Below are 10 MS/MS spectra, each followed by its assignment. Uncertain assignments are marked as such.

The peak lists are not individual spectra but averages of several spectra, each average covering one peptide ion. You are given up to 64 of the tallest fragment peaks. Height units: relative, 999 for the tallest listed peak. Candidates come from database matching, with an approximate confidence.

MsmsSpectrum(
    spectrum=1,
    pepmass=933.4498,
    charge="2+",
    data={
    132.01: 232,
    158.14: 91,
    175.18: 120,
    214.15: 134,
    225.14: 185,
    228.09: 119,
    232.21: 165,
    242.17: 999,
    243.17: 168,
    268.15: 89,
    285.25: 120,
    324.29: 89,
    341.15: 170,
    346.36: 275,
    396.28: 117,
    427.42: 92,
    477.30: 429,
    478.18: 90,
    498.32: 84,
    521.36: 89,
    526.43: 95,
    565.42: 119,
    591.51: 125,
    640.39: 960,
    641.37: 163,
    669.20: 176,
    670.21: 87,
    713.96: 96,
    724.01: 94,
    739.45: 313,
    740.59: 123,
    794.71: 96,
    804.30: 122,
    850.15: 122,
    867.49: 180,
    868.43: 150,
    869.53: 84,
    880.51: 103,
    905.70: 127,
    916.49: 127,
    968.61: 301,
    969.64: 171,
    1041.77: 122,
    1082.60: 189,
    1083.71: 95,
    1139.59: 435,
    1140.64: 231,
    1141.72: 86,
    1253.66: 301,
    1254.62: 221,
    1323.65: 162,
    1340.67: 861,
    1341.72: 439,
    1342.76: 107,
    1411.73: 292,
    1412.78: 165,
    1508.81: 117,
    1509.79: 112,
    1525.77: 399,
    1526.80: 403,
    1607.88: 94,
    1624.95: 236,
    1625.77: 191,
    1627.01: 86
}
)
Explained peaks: {"175.18": "y1", "232.21": "y2", "346.36": "y3", "477.30": "y4", "640.39": "y5", "739.45": "y6", "867.49": "y7", "968.61": "y8", "1082.60": "y9", "1139.59": "y10", "1253.66": "y11", "1340.67": "y12", "1411.73": "y13", "1525.77": "y14", "1624.95": "y15", "242.17": "b2", "526.43": "b5", "158.14": "y1-NH3", "1323.65": "y12-NH3", "225.14": "b2-NH3", "324.29": "b3-NH3", "880.51": "b9-H2O", "427.42": "a4", "498.32": "a5", "214.15": "a2 or y2-H2O", "478.18": "y4 M+1", "641.37": "y5 M+1", "740.59": "y6 M+1", "969.64": "y8 M+1", "1083.71": "y9 M+1", "1140.64": "y10 M+1", "1254.62": "y11 M+1", "1341.72": "y12 M+1", "1412.78": "y13 M+1", "1526.80": "y14 M+1", "1625.77": "y15 M+1"}
Best hit: LQVNASNGNTQVYMNGR (confidence 99%)
Explained intensity: 74%

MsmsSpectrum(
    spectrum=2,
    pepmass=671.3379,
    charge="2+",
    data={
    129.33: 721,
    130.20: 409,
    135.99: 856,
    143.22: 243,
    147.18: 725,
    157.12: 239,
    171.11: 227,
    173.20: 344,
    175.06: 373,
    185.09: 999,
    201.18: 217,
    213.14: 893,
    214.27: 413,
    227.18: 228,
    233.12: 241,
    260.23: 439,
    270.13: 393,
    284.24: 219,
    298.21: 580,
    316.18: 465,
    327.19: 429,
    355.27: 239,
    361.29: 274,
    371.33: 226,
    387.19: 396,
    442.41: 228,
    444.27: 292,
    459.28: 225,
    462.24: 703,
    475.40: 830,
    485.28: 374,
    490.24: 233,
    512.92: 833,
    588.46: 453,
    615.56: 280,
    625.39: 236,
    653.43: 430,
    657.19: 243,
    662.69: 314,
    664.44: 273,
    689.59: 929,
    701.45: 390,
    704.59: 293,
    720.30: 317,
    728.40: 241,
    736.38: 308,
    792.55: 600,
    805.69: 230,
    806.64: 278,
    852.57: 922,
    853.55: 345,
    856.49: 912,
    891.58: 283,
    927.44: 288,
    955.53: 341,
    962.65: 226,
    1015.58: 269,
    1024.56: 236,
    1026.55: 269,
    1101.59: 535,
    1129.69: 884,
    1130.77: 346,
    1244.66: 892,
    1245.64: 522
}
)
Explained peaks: {"147.18": "y1", "260.23": "y2", "475.40": "y4", "588.46": "y5", "689.59": "y6", "852.57": "y7", "1015.58": "y8", "1129.69": "y10", "1244.66": "y11", "213.14": "b2", "270.13": "b3", "327.19": "b4", "490.24": "b5", "653.43": "b6", "371.33": "y3-NH3", "736.38": "b7-H2O", "185.09": "a2", "462.24": "a5", "662.69": "parent-H2O^2+", "853.55": "y7 M+1", "1130.77": "y10 M+1", "1245.64": "y11 M+1"}
Best hit: PDGGYYTLSQIK (confidence 99%)
Explained intensity: 45%

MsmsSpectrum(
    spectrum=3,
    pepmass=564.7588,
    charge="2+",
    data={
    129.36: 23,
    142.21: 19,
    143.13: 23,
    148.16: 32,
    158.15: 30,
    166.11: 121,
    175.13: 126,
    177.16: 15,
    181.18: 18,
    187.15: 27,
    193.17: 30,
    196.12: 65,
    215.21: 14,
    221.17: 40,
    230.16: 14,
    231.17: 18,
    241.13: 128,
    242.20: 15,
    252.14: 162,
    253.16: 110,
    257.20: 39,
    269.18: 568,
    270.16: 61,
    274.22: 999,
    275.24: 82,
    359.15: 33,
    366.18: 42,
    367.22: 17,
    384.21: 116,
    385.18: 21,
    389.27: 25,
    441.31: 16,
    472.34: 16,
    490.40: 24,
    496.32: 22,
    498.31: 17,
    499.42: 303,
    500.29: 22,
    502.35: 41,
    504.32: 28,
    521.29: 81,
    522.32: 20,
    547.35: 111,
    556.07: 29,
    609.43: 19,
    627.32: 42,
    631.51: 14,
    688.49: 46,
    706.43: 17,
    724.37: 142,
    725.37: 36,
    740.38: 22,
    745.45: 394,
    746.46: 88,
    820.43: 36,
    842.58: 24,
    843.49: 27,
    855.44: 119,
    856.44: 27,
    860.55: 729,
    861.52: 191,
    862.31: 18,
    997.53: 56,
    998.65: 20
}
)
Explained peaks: {"175.13": "y1", "274.22": "y2", "389.27": "y3", "502.35": "y4", "688.49": "y6", "745.45": "y7", "860.55": "y8", "997.53": "y9", "499.42": "y9^2+", "269.18": "b2", "384.21": "b3", "627.32": "b6", "740.38": "b7", "855.44": "b8", "158.15": "y1-NH3", "257.20": "y2-NH3", "842.58": "y8-H2O", "843.49": "y8-NH3", "252.14": "b2-NH3", "366.18": "b3-H2O", "241.13": "a2", "385.18": "b3 M+1", "746.46": "y7 M+1", "856.44": "b8 M+1", "861.52": "y8 M+1", "998.65": "y9 M+1"}
Best hit: MHDGGEIDVR (confidence 99%)
Explained intensity: 75%

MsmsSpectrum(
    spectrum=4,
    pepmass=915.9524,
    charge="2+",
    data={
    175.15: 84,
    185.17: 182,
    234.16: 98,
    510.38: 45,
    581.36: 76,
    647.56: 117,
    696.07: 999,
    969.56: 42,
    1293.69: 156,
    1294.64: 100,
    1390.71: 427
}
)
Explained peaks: {"234.16": "y2", "1293.69": "y12", "647.56": "y12^2+", "1390.71": "y13", "696.07": "y13^2+", "185.17": "a2", "510.38": "a5", "1294.64": "y12 M+1"}
Best hit: LVDLPPQEEISGMGMSK (confidence 60%)

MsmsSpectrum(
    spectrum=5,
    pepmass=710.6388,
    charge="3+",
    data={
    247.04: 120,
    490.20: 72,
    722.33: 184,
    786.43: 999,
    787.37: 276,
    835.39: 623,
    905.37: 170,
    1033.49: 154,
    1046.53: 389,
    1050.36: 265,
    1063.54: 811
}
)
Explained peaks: {"786.43": "y6", "1063.54": "y8", "1046.53": "y8-NH3", "835.39": "b8-NH3", "1050.36": "b10-NH3", "787.37": "y6 M+1"}
Best hit: QASQHDANSQYNGNNYYR (confidence 60%)

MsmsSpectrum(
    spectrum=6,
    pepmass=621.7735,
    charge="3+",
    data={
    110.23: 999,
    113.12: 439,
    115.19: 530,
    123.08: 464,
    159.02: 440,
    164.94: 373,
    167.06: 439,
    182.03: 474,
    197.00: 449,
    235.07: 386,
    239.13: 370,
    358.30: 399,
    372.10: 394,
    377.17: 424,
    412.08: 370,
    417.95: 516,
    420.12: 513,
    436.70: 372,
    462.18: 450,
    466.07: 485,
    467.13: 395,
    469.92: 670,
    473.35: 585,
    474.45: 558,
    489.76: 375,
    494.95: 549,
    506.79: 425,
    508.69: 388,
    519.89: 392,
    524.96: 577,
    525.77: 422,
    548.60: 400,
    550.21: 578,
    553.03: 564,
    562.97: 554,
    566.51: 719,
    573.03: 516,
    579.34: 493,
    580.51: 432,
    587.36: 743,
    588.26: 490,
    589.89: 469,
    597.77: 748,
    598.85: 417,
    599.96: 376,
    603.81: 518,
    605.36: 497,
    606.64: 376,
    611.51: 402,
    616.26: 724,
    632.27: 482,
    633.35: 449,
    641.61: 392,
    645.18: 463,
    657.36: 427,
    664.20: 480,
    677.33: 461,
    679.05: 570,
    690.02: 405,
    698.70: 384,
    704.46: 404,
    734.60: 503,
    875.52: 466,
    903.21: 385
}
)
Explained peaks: {"358.30": "y3"}
Best hit: QFLLLVILLLLLLLLL (confidence 55%)

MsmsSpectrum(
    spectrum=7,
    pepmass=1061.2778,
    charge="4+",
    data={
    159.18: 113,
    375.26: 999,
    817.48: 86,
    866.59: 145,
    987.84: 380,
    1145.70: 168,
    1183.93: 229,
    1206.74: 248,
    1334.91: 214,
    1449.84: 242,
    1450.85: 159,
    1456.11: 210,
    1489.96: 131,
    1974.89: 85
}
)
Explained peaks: {"1449.84": "y12", "987.84": "y17^2+", "1456.11": "y25^2+", "375.26": "b3", "1183.93": "b19^2+", "866.59": "a7", "1206.74": "y10-NH3 or b30-H2O^3+", "159.18": "Imm-W", "1450.85": "y12 M+1"}
Best hit: NFIYIENQYFLGSSYDWKPEGIKPEDIDC(+57.02)LHLIPK (confidence 60%)

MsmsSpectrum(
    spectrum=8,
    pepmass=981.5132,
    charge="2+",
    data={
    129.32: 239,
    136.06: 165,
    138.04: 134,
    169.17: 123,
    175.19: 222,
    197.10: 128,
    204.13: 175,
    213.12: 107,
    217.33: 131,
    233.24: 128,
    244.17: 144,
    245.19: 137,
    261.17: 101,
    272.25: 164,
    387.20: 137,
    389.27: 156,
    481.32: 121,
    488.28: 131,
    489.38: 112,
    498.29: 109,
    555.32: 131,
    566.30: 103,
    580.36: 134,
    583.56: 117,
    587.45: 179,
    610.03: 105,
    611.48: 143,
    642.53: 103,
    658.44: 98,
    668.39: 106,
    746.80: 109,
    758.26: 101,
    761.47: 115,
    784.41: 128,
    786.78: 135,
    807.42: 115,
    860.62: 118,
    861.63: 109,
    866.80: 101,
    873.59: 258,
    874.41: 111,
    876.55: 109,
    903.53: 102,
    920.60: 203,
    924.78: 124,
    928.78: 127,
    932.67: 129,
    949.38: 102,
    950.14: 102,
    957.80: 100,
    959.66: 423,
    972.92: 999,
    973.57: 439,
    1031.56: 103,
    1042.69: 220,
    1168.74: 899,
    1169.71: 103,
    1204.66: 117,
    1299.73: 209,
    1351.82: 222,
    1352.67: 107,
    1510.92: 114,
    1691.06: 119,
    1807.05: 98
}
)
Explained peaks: {"175.19": "y1", "920.60": "y10", "1351.82": "y14", "1691.06": "y17", "272.25": "b2", "498.29": "b4", "611.48": "b5", "668.39": "b6", "1042.69": "b9", "481.32": "b4-NH3", "129.32": "a1", "244.17": "a2", "583.56": "a5", "1168.74": "a11", "903.53": "y10-NH3 or y18^2+", "972.92": "parent-H2O^2+", "136.06": "Imm-Y", "1352.67": "y14 M+1"}
Best hit: RDILIGPYNPGAGFTGGTR (confidence 99%)
Explained intensity: 41%

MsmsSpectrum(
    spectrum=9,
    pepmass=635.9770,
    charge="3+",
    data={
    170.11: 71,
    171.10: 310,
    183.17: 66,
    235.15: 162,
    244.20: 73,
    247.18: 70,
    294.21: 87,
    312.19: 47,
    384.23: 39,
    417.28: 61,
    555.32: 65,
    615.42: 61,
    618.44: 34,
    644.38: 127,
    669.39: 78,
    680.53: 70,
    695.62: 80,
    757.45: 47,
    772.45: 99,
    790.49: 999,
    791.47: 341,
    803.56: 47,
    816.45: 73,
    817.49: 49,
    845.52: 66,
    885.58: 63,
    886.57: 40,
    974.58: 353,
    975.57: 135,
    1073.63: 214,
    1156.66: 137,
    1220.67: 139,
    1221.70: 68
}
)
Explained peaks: {"294.21": "y2", "790.49": "y6", "974.58": "y8", "1073.63": "y9", "1220.67": "y10", "772.45": "y6-H2O", "885.58": "y7-H2O", "555.32": "b7-H2O", "669.39": "b8-NH3", "816.45": "b9-NH3", "791.47": "y6 M+1", "975.57": "y8 M+1", "1221.70": "y10 M+1"}
Best hit: NTGDGAGIM(+15.99)VALPHDFFK (confidence 90%)
Explained intensity: 62%

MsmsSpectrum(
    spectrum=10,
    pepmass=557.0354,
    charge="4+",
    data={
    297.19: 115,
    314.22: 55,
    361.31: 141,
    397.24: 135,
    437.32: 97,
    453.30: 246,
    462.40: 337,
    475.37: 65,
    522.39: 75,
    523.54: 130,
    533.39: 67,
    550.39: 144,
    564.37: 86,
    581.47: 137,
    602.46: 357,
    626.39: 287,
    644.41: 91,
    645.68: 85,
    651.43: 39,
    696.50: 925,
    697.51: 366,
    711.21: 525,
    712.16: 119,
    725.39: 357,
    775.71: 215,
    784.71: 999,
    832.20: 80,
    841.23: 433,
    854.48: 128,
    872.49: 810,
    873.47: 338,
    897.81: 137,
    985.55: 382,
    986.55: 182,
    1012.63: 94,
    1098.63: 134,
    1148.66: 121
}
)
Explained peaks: {"361.31": "y3", "462.40": "y4", "696.50": "y6", "1148.66": "y10", "711.21": "y13^2+", "784.71": "y14^2+", "523.54": "y14^3+", "841.23": "y15^2+", "897.81": "y16^2+", "475.37": "b9^2+", "651.43": "b12^2+", "581.47": "y5-H2O", "775.71": "y14-H2O^2+", "832.20": "y15-H2O^2+", "314.22": "b3-NH3", "697.51": "y6 M+1"}
Best hit: NESTLIFGSQHSLDPHTTIK (confidence 90%)
Explained intensity: 52%
From protein: Outer plastidial membrane protein porin (POR1, P42057)
Protein positions: 210-229

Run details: Source species: Zea mays. Fragmentation method: HCD. Expect fragment mass errors of up to 0.5 m/z.